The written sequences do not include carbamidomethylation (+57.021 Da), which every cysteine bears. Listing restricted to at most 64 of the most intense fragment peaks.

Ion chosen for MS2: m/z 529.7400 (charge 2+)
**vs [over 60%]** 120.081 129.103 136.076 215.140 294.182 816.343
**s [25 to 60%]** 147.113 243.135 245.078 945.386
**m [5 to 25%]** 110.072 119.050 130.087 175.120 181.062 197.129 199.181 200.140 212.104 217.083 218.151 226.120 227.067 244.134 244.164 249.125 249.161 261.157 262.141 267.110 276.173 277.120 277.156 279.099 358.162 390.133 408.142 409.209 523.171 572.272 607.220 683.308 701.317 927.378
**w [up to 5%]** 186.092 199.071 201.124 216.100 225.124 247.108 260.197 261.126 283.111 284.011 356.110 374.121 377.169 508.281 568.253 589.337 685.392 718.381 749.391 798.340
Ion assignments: 147.113 y1 +K, 294.182 y2 +F, 409.209 y3 +D, 572.272 y4 +Y, 701.317 y5 +E, 816.343 y6 +D, 945.386 y7 +Q(deam), 243.135 b2 +LQ(deam), 358.162 b3 +D, 129.103 y1-H2O, 130.087 y1-NH3, 276.173 y2-H2O, 277.156 y2-NH3, 683.308 y5-H2O, 798.340 y6-H2O, 927.378 y7-H2O, 225.124 b2-H2O, 215.140 a2, 217.083 internal Q(deam)D-CO, 245.078 internal Q(deam)D, 279.099 internal YD, 356.110 internal Q(deam)DE-H2O, 374.121 internal Q(deam)DE, 390.133 internal DEY-H2O, 408.142 internal DEY, 523.171 internal DEYD, 120.081 imm(F), 136.076 imm(Y)
Ranked matches:
1) LQ(deam)DEYDFK [99%]
Share of listed intensity explained: 77%
Protein: Signal transducer and activator of transcription 1-alpha/beta (STAT1, P42224)
Residues: 166-173
Taxon: Homo sapiens
Observed mass: 1057.465 Da

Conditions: The sample originates from Homo sapiens. Dissociation method: HCD.